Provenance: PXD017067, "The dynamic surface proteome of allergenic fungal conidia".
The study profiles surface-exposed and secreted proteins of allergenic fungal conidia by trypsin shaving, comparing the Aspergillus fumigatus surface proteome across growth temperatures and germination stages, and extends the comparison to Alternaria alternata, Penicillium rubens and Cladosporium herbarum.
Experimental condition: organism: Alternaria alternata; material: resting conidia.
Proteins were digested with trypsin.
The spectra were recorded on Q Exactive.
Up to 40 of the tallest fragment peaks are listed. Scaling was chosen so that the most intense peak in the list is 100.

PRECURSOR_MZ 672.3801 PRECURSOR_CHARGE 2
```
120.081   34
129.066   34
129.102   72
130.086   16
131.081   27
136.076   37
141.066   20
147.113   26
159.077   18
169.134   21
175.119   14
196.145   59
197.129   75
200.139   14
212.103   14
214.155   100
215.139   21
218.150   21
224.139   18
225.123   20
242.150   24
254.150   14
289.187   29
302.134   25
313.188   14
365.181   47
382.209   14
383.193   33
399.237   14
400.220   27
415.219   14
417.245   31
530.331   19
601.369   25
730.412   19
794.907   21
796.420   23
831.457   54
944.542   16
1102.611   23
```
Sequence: QIGTITEAIQAAK
Reliability: secure
Calculated monoisotopic mass: 1342.7456 Da; Precursor error: +0.0 ppm; Explained intensity: 74%; Backbone bonds with an ion: 10 of 12; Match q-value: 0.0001; Source protein: Enolase (ENO, Q9HDT3); Residues: 350-362; Specificity: one end was not made by the enzyme; Stretches of unproven order: Q1-I2, G3-T4
Identified fragments: 147.113 = y(1), 218.150 = y(2), 289.187 = y(3), 417.245 = y(4), 530.331 = y(5), 601.369 = y(6), 730.412 = y(7), 831.457 = y(8), 944.542 = y(9), 1102.611 = y(11), 242.150 = b(2), 400.220 = b(4), 129.102 = y(1)-H2O, 130.086 = y(1)-NH3, 200.139 = y(2)-H2O, 399.237 = y(4)-H2O, 224.139 = b(2)-H2O, 225.123 = b(2)-NH3, 382.209 = b(4)-H2O, 383.193 = b(4)-NH3, 796.420 = b(8)-H2O, 214.155 = a(2), 131.081 = int(GT-CO), 141.066 = int(GT-H2O), 159.077 = int(GT), 197.129 = int(TI-H2O), 215.139 = int(TI), 302.134 = int(TEA), 313.188 = int(AIQ), 415.219 = int(ITEA)